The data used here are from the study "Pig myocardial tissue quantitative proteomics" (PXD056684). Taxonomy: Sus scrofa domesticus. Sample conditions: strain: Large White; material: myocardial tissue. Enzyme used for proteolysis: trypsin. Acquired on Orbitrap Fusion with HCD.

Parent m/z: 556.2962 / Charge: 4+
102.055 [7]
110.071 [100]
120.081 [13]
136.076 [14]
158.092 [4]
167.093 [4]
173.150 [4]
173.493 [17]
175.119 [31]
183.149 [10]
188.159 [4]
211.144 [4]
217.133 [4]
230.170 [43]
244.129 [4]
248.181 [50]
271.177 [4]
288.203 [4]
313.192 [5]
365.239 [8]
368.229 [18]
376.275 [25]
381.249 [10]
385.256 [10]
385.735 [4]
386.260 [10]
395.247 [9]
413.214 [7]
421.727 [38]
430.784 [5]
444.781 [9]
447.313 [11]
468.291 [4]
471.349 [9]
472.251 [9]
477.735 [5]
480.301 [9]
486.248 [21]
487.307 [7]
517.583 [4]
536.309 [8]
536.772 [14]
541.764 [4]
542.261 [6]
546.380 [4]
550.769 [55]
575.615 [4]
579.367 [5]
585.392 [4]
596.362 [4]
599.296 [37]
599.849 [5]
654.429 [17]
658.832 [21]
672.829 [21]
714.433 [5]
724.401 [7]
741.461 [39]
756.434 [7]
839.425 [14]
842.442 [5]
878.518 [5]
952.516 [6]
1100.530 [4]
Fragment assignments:
175.12 → y(1) +R
288.20 → y(2) +I
385.26 → y(3) +P
654.43 → y(6) +VGL
741.46 → y(7) +S
878.52 → y(8) +H
842.44 → b(5)
421.73 → b(5)^2
486.25 → b(6)^2 +E
1100.53 → b(7) +E
550.77 → b(7)^2
599.30 → b(8)^2 +P
672.83 → b(9)^2 +F
575.62 → b(13)^3
158.09 → y(1)-NH3
271.18 → y(2)-NH3
368.23 → y(3)-NH3
413.21 → b(5)-NH3^2
477.74 → b(6)-NH3^2
541.76 → b(7)-H2O^2
542.26 → b(7)-NH3^2
183.15 → LP-CO internal
211.14 → LP internal
244.13 → SVG internal
381.25 → GLPI internal
102.06 → imm(E)
110.07 → imm(H)
120.08 → imm(F)
230.17 → whole tag
Peptide: (+229.16)-RFHGDEEPFHSVGLPIR (near certain, 99%)
Formula: C98[13C]4H153N28[15N]O27
Monoisotopic mass: 2221.1595 Da
Precursor mass error: -1.7 ppm
Intensity explained: 62%
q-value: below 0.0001
Order taken from the database: R1-D5, V12-G13